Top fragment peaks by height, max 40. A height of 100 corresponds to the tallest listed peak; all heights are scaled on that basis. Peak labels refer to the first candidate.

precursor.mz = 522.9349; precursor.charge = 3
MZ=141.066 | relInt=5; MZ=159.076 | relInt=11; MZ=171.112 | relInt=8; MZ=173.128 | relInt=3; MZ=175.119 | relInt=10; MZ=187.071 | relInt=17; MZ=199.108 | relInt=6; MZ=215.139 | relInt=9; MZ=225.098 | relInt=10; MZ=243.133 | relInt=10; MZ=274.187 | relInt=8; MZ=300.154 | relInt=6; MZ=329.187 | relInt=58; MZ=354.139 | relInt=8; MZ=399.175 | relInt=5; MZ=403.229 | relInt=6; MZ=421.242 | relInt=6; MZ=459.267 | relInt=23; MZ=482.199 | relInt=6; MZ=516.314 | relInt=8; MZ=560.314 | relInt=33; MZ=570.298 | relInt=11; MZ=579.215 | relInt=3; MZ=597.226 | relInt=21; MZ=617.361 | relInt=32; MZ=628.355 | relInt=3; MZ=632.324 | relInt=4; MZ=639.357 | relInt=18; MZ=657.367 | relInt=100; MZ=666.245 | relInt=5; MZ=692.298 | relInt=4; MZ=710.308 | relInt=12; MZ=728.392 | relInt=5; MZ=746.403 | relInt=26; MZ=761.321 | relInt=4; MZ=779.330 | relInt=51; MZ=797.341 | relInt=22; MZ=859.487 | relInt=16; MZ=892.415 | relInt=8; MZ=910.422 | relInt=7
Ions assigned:
- 175.119: y1
- 459.267: y4
- 560.314: y5
- 657.367: y6
- 329.187: y6++
- 225.098: b2
- 354.139: b3
- 482.199: b4
- 597.226: b5
- 710.308: b6
- 797.341: b7
- 399.175: b7++
- 910.422: b8
- 639.357: y6-H2O
- 579.215: b5-H2O
- 692.298: b6-H2O
- 779.330: b7-H2O
- 892.415: b8-H2O
- 141.066: int TG-H2O
- 159.076: int TG
- 171.112: int GI
- 199.108: int PT
Putative peptide: SHEQDLSLPTGINR - 0.99
Mods: none
Formula: C65H107N21O24
Theoretical neutral mass: 1565.7798 Da
Precursor error: +2.0 ppm
Matched intensity: 71%
Source protein: Ubiquitin-like modifier-activating enzyme 5 (NEZAVI_LOCUS3528, A0A9P0GYT0)
Neutral mass: 1565.783 Da
Residues the ladder does not order: S1-H2, G11-N13

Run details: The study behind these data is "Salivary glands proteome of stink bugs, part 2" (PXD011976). Sample from Nezara viridula. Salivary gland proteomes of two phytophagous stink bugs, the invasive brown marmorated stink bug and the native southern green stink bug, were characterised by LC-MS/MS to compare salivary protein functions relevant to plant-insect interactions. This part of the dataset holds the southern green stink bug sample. Sample details: material: salivary glands; sex and stage: mature female; extract: soluble protein extract, trypsin digest. The proteins had been digested by trypsin. Instrument = Q Exactive Plus.